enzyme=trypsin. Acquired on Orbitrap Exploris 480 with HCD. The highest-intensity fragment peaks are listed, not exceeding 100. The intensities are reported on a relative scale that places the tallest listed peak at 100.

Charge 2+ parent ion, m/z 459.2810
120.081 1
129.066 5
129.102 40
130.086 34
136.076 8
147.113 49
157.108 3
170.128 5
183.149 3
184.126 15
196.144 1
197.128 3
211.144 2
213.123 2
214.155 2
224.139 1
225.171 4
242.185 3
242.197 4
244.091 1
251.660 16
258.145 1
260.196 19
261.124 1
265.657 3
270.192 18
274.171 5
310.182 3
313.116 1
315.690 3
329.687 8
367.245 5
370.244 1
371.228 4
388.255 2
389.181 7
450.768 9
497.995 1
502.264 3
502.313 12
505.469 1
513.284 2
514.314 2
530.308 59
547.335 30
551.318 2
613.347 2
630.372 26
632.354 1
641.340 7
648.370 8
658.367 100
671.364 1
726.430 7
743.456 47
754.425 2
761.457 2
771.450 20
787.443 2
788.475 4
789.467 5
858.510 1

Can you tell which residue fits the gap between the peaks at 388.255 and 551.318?
Gap: 163.063 | Match: tyrosine (Y) | Residue mass: 163.063

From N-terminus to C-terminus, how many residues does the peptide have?
It has 7 residues.

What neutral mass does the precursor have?
Neutral mass = 2 × (m/z − 1.00728) = 916.547 Da.

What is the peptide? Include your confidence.
  RLPYQIK (confidence 99%)

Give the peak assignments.
b5 at 658.367; b4 at 530.308; y1 at 147.113; a6 at 743.456; y1-18 at 129.102; y1-17 at 130.086; a5 at 630.372; b6 at 771.450; y2 at 260.196; b2 at 270.192; a4 at 502.313; precursor-17(2+) at 450.768; imm(Y) at 136.076; b5(2+) at 329.687; y5 at 648.370; PYQ internal at 389.181; b5-17 at 641.340; b3 at 367.245; y3-17 at 371.228; a2 at 242.197; LP-28 internal at 183.149; LPYQ internal at 502.264; b4(2+) at 265.657; y2-18 at 242.185; b4-17 at 513.284; b6-17 at 754.425; y4 at 551.318; y3 at 388.255; y6 at 761.457; LP internal at 211.144; PY internal at 261.124; y3-18 at 370.244

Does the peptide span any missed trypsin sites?
Missed cleavages: 1; C-terminal to R1.

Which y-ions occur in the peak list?
y1, y2, y3, y4, y5 and y6.

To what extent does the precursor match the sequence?
That is an error of -2.2 ppm, since the calculated m/z is 459.2820.